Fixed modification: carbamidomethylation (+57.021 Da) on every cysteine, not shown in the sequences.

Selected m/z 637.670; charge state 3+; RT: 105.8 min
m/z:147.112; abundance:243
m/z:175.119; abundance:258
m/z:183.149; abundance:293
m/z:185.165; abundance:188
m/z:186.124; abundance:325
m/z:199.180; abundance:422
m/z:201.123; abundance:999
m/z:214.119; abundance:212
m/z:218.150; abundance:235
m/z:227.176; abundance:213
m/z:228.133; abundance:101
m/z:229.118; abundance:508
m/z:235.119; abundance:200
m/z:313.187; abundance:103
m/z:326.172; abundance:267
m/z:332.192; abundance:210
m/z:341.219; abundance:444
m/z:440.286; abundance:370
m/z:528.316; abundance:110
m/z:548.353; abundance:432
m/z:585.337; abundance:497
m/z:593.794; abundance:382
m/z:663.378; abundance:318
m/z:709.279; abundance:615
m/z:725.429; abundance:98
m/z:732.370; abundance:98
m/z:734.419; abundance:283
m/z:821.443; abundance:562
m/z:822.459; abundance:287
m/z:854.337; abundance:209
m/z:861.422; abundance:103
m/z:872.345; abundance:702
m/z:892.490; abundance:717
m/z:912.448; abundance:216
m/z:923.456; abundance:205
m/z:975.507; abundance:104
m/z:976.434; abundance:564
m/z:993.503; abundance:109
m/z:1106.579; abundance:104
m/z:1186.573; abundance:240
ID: IINVVGEPIDEM(+15.99)GPVNAK
How sure: confident, 99%
Share of listed intensity explained: 56%
Bond coverage: 13 of 17
Taxon: Bdellovibrio bacteriovorus
Measured neutral mass: 1909.988 Da
Order taken from the database: V5-E7, P14-V15
Labelled peaks: 147.112 (y(1)+) | 218.150 (y(2)+) | 332.192 (y(3)+) | 528.316 (y(5)+) | 585.337 (y(6)+) | 732.370 (y(7)+) | 861.422 (y(8)+) | 976.434 (y(9)+) | 1186.573 (y(11)+) | 593.794 (y(11)++) | 227.176 (b(2)+) | 341.219 (b(3)+) | 440.286 (b(4)+) | 725.429 (b(7)+) | 822.459 (b(8)+) | 201.123 (y(2)-NH3+) | 199.180 (a(2)+) | 186.124 (int. NV-CO) | 214.119 (int. NV) | 228.133 (int. IN) | 229.118 (int. ID) | 313.187 (int. NVV) | 326.172 (int. PID)
Apparently also in the isolation window: HPETDEYM(+15.99)ASADLFLR, 3+, precursor 637.63. Ions: 175.119 (y(1)+) | 235.119 (b(2)+) | 548.353 (y(4)+) | 663.378 (y(5)+) | 709.279 (b(6)+) | 734.419 (y(6)+) | 872.345 (b(7)+) | 892.490 (y(8)+)

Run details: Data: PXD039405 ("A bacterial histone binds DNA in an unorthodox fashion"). Sample conditions: organism: Bdellovibrio bacteriovorus; material: cells; extract: whole cell extract; method: Q Exactive, HCD, 120 min gradient. Proteins were digested with trypsin. Peptide fragmentation: HCD.